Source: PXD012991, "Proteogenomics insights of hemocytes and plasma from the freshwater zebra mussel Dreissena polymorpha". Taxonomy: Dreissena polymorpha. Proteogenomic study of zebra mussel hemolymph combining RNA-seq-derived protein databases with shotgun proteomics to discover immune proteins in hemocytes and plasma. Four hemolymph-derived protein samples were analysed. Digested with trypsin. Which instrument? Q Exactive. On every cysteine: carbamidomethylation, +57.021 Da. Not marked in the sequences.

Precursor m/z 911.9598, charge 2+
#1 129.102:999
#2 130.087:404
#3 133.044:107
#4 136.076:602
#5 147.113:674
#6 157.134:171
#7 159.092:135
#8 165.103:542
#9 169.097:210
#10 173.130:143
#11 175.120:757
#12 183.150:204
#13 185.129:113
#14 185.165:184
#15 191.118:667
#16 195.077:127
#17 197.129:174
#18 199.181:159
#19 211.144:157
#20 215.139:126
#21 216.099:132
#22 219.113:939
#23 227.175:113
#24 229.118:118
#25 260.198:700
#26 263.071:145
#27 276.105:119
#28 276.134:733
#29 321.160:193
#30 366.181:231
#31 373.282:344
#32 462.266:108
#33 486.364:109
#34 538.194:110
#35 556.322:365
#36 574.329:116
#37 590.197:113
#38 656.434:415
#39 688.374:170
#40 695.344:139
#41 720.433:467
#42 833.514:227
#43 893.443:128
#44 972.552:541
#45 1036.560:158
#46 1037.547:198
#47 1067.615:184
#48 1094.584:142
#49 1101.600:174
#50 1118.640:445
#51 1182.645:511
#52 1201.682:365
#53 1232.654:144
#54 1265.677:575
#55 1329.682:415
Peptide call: AFFQM(ox)DSFLSM(ox)LILK
Chance of being right: 99%
Not ruled out: none found
Calculated mass: 1821.9045 Da
Cleavages seen: 11 of 14
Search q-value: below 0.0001
From protein: Cytochrome c oxidase subunit 2 (COX2, A0A1P8NLX1)
Position in protein: 125-139
Protein's organism: Dreissena polymorpha
Assigned peaks:
  129.102 y1-H2O
  130.087 y1-NH3
  147.113 y1
  191.118 a2
  219.113 b2
  260.198 y2
  366.181 b3
  373.282 y3
  486.364 y4
  538.194 internal FQM(ox)D
  656.434 y6-CH4SO
  720.433 y6
  833.514 y7
  1067.615 y9
  1118.640 y10-CH4SO
  1182.645 y10
  1265.677 y11-CH4SO
  1329.682 y11